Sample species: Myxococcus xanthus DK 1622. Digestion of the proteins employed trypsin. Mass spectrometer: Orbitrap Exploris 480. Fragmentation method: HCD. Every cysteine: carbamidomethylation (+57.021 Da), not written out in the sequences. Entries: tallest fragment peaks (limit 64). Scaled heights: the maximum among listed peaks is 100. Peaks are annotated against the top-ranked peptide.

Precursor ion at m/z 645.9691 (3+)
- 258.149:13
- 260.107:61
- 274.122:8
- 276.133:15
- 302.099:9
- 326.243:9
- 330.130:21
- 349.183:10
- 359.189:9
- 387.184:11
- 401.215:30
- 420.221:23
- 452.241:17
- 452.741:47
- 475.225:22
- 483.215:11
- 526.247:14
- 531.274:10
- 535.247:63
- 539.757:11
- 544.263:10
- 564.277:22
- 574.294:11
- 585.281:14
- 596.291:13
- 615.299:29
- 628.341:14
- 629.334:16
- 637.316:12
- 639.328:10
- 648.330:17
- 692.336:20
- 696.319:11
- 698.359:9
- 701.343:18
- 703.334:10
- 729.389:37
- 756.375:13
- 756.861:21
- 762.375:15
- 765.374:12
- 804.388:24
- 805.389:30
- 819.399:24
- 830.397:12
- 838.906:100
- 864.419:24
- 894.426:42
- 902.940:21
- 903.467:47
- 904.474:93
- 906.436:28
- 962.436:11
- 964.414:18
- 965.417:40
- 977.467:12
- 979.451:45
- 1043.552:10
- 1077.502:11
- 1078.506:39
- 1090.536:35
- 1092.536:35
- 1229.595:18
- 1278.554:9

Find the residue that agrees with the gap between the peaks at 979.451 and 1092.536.
The residue matching the gap of 113.085 is leucine or isoleucine (L/I), residue mass 113.084.

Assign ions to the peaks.
401.215 = y3 | 564.277 = y4 | 692.336 = y5 | 864.419 = y7 | 979.451 = y8 | 1092.536 = y9 | 1229.595 = y10 | 615.299 = y10++ | 701.343 = y12++ | 765.374 = y13++ | 838.906 = y14++ | 902.940 = y15++ | 260.107 = b2 | 756.375 = y13-H2O++ | 756.861 = y13-NH3++ | 830.397 = y14-NH3++ | 894.426 = y15-NH3++

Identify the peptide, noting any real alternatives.
MQFQTAHIDTAQYPER
How sure: very high, 99%
Apparently also in the isolation window: VLLCTEVGGEGR, 2+, precursor 645.33. Ions: 326.243 = b3 | 475.225 = y5 | 574.294 = y6 | 703.334 = y7 | 804.388 = y8 | 964.414 = y9 | 1077.502 = y10